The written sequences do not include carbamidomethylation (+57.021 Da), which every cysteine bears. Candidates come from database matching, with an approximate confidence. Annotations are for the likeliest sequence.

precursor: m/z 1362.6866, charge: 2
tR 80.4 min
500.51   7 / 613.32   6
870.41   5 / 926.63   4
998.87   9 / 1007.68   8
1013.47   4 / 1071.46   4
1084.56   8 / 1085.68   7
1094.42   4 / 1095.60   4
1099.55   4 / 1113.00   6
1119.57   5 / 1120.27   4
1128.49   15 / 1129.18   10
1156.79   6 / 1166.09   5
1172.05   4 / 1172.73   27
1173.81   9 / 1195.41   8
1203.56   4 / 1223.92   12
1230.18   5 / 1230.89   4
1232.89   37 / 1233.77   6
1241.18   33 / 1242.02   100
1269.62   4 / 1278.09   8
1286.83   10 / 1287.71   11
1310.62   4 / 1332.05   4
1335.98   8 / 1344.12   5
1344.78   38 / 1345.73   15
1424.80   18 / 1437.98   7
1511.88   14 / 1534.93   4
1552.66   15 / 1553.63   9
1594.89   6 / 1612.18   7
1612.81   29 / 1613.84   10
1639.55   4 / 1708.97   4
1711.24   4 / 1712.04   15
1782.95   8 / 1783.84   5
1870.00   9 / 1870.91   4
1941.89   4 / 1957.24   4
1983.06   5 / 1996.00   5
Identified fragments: 500.51 [y4]; 613.32 [y5 +I]; 1085.68 [y10]; 1172.73 [y11 +S]; 1287.71 [y12 +D]; 1424.80 [y13 +H]; 1511.88 [y14 +S]; 1612.81 [y15 +T]; 1712.04 [y16 +V]; 1782.95 [y17 +A]; 1870.00 [y18 +S]; 1007.68 [y20(2+) +GS]; 1128.49 [y22(2+) +LE]; 1242.02 [y24(2+) +PE]; 1013.47 [b10]; 1552.66 [b15]; 1941.89 [b19]; 1230.18 [b24(2+)]; 1286.83 [b25(2+) +I]; 1594.89 [y15-H2O]; 926.63 [y18-H2O(2+)]; 1996.00 [y20-H2O]; 1119.57 [y22-H2O(2+)]; 1232.89 [y24-H2O(2+)]; 1095.60 [b11-NH3]; 1084.56 [a11]; 1173.81 [y11 iso1]; 1553.63 [b15 iso1]; 1613.84 [y15 iso1]; 1783.84 [y17 iso1]; 1870.91 [y18 iso1]
Proposed peptides:
1) IEPELEGSSAVTSHDSSTNGLISFIK[+6.0201] | 99%
Modifications: a heavy SILAC label on K26; Formula: C111[13C]6H188N30O44; Bonds covered: 17 of 25; Source protein: Glucose-6-phosphate isomerase (Gpi, P06745); Position in protein: 525-550; Organism: Mus musculus

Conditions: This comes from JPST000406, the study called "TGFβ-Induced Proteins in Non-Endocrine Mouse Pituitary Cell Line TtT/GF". Species of origin: Mus musculus. Sample conditions: strain: TtT/GF; material: cultured cells; silac mix: vehicle (light) and TGFβ (heavy); fraction: fraction 3. Proteins were proteolysed with trypsin. Mass spectrometer: LTQ Orbitrap. Fragment tolerance: 0.5 m/z.